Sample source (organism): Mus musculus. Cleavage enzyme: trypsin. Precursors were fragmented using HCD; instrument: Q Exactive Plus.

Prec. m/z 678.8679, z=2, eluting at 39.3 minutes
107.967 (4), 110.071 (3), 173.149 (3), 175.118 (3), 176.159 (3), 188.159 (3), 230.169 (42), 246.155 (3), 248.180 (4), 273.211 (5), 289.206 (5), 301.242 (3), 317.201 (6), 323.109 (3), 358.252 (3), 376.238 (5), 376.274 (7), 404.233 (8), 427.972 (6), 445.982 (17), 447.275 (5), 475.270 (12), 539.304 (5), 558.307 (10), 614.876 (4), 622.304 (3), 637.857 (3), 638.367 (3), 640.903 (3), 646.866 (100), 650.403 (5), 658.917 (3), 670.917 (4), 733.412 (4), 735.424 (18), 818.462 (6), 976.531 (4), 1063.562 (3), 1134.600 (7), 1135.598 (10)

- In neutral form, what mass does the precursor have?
  Multiplying (m/z − 1.00728) by 2 gives a neutral mass of 1355.721 Da.

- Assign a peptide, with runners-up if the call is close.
  (+229.16)-SSAM(+15.99)PVM(+31.99)K(+229.16)
Match confidence: fairly confident, 90%

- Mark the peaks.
  whole tag	230.17
a1	289.21
b1	317.20
a2	376.24
y1	376.27
b2	404.23
a3	447.28
b3	475.27
y2	539.30
b4-CH4SO	558.31
b4	622.30
y3	638.37
p-CH4SO 2+	646.87
y4	735.42
y5-CH4SO	818.46
y7-CH4SO	976.53

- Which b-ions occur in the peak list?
  b1, b2, b3 and b4.

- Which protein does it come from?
  Transcriptional regulator Kaiso (Zbtb33, Q8BN78), residues 602 to 609.

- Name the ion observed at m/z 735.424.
  m/z 735.424 is y4: the last 4 residues (PVMK), charge 1+.